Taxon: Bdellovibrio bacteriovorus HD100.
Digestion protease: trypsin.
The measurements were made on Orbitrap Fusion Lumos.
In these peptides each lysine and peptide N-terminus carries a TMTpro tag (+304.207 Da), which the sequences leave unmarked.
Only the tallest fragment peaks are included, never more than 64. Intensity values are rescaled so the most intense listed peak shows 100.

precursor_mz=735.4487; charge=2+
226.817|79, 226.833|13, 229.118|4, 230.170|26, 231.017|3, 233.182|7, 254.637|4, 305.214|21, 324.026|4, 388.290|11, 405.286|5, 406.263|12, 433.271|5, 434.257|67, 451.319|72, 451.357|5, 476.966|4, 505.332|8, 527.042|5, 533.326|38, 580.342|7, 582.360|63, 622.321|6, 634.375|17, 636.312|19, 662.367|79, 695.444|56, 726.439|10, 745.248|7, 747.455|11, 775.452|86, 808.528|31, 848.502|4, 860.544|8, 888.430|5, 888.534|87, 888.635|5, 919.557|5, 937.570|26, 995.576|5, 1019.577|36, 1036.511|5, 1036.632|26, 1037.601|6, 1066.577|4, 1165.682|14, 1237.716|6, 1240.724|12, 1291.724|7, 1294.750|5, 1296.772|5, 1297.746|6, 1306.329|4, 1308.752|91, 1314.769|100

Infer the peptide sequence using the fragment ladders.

A neutral mass of 1468.883 Da follows from the precursor at m/z 735.4487 with charge 2+.

y series | from C-terminus | start H2O + H+ (19.018):
y1 451.319: +432.301 = K(+304.21)
y2 582.360: +131.041 = M
y3 695.444: +113.084 = L/I
y4 808.528: +113.084 = L/I
y5 937.570: +129.042 = E
y6 1036.632: +99.062 = V
From the end of the y ladder to the whole peptide (MH+): 433.26 = E with the terminal +304.21

Reading the b ions from the N-terminus, with a proton (1.007) as the start:
b1 434.257: +433.250 = E with the terminal +304.21
b2 533.326: +99.069 = V
b3 662.367: +129.041 = E
b4 775.452: +113.085 = L/I
b5 888.534: +113.082 = L/I
b6 1019.577: +131.043 = M
Mass difference, last b ion to MH+ minus H2O: 432.30 = K(+304.21)

EVELLMK is the matched peptide, and its calculated mass is 1468.882 Da. The mass differences alone cannot distinguish L from I.

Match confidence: 0.99
Peaks accounted for:
451.319 → y1
582.360 → y2
695.444 → y3
808.528 → y4
937.570 → y5
1036.632 → y6
434.257 → b1
533.326 → b2
662.367 → b3
775.452 → b4
888.534 → b5
1019.577 → b6
919.557 → y5-H2O
406.263 → a1
505.332 → a2
634.375 → a3
747.455 → a4
860.544 → a5
726.439 → parent-H2O^2+
229.118 → internal-VE
305.214 → tag ion